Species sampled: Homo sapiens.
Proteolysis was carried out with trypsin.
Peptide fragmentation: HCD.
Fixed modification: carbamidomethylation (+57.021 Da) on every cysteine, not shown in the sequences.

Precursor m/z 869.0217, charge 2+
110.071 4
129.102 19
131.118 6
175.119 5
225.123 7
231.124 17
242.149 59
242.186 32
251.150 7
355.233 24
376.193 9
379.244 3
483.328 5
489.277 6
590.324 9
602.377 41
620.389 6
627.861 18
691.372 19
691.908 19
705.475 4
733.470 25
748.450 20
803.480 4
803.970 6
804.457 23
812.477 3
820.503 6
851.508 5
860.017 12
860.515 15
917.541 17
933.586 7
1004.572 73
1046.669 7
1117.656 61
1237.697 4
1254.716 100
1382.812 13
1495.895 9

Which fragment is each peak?
1254.716 [y11]; 1004.572 [y9]; 1117.656 [y10]; 242.149 [b2]; 602.377 [b5-H2O]; 242.186 [int. LK]; 733.470 [b6]; 355.233 [b3]; 804.457 [y7]; 748.450 [y13^2+]; 691.372 [y6]; 691.908 [y12^2+]; 627.861 [y11^2+]; 917.541 [y8]; 860.515 [parent-NH3^2+]; 1382.812 [y12]; 860.017 [parent-H2O^2+]; 590.324 [y5]; 1495.895 [y13]; 376.193 [y3]; 1046.669 [b9]; 251.150 [int. HL]; 225.123 [b2-NH3]; 933.586 [b8]; 820.503 [b7]; 620.389 [b5]; 489.277 [y4]; 803.970 [y14-NH3^2+]; 483.328 [b4]; 175.119 [y1]; 1237.697 [y11-NH3]; 705.475 [a6]; 803.480 [b7-NH3]; 110.071 [immonium H]; 379.244 [int. LKH]; 812.477 [y14^2+]

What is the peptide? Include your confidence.
LQLKHLSLLTTLSNR
Assignment confidence: confident, 99%

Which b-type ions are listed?
b2, b3, b4, b5, b6, b7, b8 and b9.